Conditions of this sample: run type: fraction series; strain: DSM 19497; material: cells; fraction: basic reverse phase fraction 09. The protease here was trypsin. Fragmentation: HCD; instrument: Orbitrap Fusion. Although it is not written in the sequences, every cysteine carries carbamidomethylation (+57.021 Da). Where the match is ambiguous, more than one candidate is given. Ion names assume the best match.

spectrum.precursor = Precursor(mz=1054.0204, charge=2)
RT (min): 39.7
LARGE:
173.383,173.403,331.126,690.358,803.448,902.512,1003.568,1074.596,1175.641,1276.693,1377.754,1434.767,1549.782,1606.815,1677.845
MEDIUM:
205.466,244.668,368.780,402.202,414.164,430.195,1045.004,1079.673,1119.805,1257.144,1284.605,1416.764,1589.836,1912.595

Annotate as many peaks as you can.
- 690.358: y6
- 803.448: y7
- 902.512: y8
- 1003.568: y9
- 1074.596: y10
- 1175.641: y11
- 1276.693: y12
- 1377.754: y13
- 1434.767: y14
- 1549.782: y15
- 1606.815: y16
- 1677.845: y17
- 331.126: b3
- 430.195: b4
- 1416.764: y14-18
- 402.202: a4
- 1045.004: p-18^2

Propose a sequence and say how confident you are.
TNDVAGDGTTTATVLAQ(+0.98)AMIR, probability 90%